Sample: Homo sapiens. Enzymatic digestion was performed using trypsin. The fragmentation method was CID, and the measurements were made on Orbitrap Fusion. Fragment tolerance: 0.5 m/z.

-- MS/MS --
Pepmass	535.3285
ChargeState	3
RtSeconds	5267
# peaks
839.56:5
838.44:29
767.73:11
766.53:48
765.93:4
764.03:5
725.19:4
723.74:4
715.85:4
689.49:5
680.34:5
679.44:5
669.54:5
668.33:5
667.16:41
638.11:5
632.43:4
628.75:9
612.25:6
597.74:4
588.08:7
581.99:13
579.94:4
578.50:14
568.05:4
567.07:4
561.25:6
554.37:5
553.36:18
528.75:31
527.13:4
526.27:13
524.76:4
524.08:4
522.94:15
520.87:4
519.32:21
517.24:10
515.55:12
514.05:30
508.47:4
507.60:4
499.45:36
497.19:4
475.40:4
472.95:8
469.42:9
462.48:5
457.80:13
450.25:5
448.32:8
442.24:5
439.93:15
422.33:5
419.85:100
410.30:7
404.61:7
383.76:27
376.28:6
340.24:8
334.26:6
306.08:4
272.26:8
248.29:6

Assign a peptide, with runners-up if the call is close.
[TMT6plex]-GAPVIVPELGK[Acetyl]PR
Confidence: near certain

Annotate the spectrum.
y2 272.26
y3 442.24
y4 499.45
y7 838.44
y7++ 419.85
y8++ 469.42
b6 766.53
b6++ 383.76
b9++ 553.36
b10++ 581.99
b11++ 667.16
b2-H2O 340.24
y9++ or a4 526.27
b6 M+1 767.73
y7 M+1 839.56

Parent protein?
Nuclear receptor corepressor 2 (NCOR2, Q9Y618), residues 1525 to 1537.

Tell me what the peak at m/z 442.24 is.
Ion y3 is the peak at m/z 442.24: the last 3 residues (KPR), charge 1+.